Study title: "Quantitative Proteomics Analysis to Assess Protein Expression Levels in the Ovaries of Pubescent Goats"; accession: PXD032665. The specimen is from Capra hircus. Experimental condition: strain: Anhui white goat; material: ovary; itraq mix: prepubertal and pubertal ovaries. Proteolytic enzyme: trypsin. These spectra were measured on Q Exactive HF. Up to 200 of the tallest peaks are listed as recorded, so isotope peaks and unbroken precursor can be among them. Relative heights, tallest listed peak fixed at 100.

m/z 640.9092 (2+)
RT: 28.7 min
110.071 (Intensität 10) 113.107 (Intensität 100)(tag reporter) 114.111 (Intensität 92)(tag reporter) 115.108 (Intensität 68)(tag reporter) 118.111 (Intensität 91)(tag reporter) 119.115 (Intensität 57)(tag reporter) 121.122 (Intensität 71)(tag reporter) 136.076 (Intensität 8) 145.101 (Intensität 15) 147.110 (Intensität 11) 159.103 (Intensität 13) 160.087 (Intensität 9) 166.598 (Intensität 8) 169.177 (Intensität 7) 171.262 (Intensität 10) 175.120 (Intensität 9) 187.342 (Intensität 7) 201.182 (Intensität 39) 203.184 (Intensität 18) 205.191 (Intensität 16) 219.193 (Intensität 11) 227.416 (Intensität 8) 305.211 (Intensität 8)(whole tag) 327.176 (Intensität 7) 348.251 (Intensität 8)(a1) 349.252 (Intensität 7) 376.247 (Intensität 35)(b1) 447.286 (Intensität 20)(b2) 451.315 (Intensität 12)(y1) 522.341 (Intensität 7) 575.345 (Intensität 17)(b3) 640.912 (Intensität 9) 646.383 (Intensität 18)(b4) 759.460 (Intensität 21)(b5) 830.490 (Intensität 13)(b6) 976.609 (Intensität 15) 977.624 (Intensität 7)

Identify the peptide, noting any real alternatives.
(itraq8)-AAQALAK(itraq8)
Confidence: very strong